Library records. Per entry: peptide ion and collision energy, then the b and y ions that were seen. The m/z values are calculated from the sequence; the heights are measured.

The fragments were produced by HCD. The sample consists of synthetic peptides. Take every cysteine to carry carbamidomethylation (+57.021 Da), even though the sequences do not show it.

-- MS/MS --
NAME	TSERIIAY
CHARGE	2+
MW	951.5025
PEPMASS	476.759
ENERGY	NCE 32
mz	abundance	annotation
182.081	100	y1
189.087	8	b2
237.619	2	b4++
253.118	40	y2
294.161	7	b5++
350.703	2	b6++
474.231	25	b4
587.315	44	b5
635.388	5	y5
700.399	49	b6
764.430	20	y6
771.436	44	b7
851.462	16	y7

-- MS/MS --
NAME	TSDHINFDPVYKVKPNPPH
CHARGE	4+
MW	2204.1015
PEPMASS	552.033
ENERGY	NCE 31
mz	abundance	annotation
156.077	24	y1
189.087	4	b2
253.130	11	y2
281.143	6	y5++
334.654	4	b6++
345.190	2	y6++
350.182	35	y3
360.538	5	y9+++
393.561	2	y10+++
394.724	3	y7++
408.188	2	b7++
425.912	100	y11+++
441.173	14	b4
458.772	15	y8++
464.254	2	y12+++
465.701	20	b8++
513.277	1	y13+++
514.228	5	b9++
540.303	58	y9++
551.291	1	y14+++
554.257	13	b5
561.278	16	y5
588.986	1	y15+++
589.838	12	y10++
634.672	3	y16+++
638.364	35	y11++
668.300	15	b6
673.015	2	y17+++
689.373	8	y6
695.878	4	y12++
702.025	3	y18+++
769.412	2	y13++
788.441	11	y7
815.368	6	b7
826.433	2	y14++
916.536	3	y8
930.395	27	b8
1079.600	3	y9
1126.516	2	b10

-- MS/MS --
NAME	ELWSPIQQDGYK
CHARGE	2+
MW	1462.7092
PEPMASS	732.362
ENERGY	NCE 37
mz	abundance	annotation
147.113	14	y1
243.134	16	b2
310.176	6	y2
367.198	28	y3
429.213	8	b3
474.743	23	y8++
482.225	23	y4
516.245	11	b4
518.259	3	y9++
610.283	24	y5
738.342	42	y6
851.426	22	y7
948.479	100	y8
1035.510	50	y9
1221.590	9	y10

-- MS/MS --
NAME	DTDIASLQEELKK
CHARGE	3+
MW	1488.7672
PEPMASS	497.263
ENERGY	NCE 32
mz	abundance	annotation
147.113	58	y1
217.082	59	b2
275.208	27	y2
332.109	34	b3
387.721	7	y6++
388.292	18	y3
444.263	24	y7++
445.193	4	b4
487.779	43	y8++
516.230	3	b5
517.334	18	y4
523.298	100	y9++
579.840	25	y10++
637.354	34	y11++
646.377	41	y5
774.436	49	y6
887.520	25	y7
974.552	51	y8
1045.589	49	y9

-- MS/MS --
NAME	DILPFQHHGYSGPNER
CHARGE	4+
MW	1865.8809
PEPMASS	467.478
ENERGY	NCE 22
mz	abundance	annotation
229.118	18	b2
258.132	10	y4++
286.643	2	y5++
304.162	3	y2
342.202	2	b3
418.204	8	y3
476.885	2	y12+++
509.236	68	y13+++
515.257	6	y4
546.931	100	y14+++
572.279	3	y5
577.260	2	y10++
648.312	1	b11++
659.311	2	y6
676.823	16	b12++
714.824	6	y12++
763.350	5	y13++

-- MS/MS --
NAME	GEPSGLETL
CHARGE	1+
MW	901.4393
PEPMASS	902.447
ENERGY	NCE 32
mz	abundance	annotation
132.102	6	y1
187.071	8	b2
233.150	14	y2
284.124	6	b3
362.192	4	y3
371.156	5	b4
428.178	16	b5
475.276	1	y4
532.298	2	y5
541.262	39	b6
619.330	2	y6
670.304	20	b7
716.383	100	y7
771.352	10	b8

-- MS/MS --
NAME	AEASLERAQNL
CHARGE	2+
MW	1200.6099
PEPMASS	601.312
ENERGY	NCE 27
mz	abundance	annotation
132.102	4	y1
201.087	20	b2
246.145	7	y2
272.124	8	b3
359.156	2	b4
472.240	5	b5
478.743	2	b9++
501.272	7	y9++
601.342	100	y5
730.384	23	y6
828.421	4	b8
843.468	11	y7
930.500	12	y8
956.480	13	b9
1001.537	21	y9
1070.522	5	b10

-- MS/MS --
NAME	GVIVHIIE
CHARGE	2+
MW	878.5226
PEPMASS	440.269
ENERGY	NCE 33
mz	abundance	annotation
148.060	100	y1
157.097	57	b2
261.145	16	y2
270.181	18	b3
362.224	6	y6++
369.250	8	b4
374.229	4	y3
506.309	73	b5
511.287	57	y4
610.356	25	y5
619.393	65	b6
723.440	29	y6
732.477	5	b7

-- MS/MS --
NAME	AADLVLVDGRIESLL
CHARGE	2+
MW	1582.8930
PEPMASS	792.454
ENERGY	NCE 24
mz	abundance	annotation
132.102	4	y1
143.081	3	b2
245.186	23	y2
258.108	36	b3
332.218	15	y3
371.193	67	b4
461.261	7	y4
470.261	94	b5
505.785	10	b10++
562.327	5	b11++
574.345	4	y5
583.345	55	b6
626.848	13	b12++
670.364	30	b13++
682.413	28	b7
726.906	4	b14++
730.446	3	y6
787.467	29	y7
797.440	7	b8
854.462	1	b9
902.494	62	y8
1001.563	65	y9
1010.563	12	b10
1114.647	100	y10
1123.647	15	b11
1213.715	25	y11
1252.690	29	b12
1326.799	2	y12
1339.722	25	b13
1441.826	1	y13
1452.806	4	b14